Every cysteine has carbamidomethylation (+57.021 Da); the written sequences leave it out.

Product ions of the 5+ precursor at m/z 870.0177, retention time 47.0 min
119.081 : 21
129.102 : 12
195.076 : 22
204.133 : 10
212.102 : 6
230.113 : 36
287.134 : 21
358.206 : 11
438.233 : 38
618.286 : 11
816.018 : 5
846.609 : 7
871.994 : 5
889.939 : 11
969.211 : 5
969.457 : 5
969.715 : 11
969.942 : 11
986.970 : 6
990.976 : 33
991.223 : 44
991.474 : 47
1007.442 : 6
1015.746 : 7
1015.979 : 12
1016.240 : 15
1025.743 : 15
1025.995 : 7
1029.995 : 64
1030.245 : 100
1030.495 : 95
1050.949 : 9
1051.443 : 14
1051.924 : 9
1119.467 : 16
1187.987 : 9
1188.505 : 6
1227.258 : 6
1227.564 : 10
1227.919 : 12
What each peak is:
* 129.102 = y1-H2O
* 204.133 = y2
* 212.102 = b2-H2O
* 230.113 = b2
* 287.134 = b3
* 438.233 = y4
* 618.286 = y10(2+)
* 816.018 = y21(3+)
* 1050.949 = y18(2+)
* 1051.443 = y18(2+) M+1
* 1119.467 = y19(2+)
* 1187.987 = y20(2+)
Best candidate: TQGVSTTDLVGRMLLVTKAHHSSQEMSSEYREYADSFGK
Certainty: fairly high, 90%
Modified residues: none
Precursor mass error: -5.1 ppm
Share of listed intensity explained: 24%
Bond coverage: 9 of 38
Protein: Ethanolamine-phosphate cytidylyltransferase (PCYT2, Q99447)
Protein positions: 141-179
Protein's organism: Homo sapiens
Measured neutral mass: 4345.052 Da

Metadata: Derived from Homo sapiens. Digestion: trypsin. Fragmentation by HCD.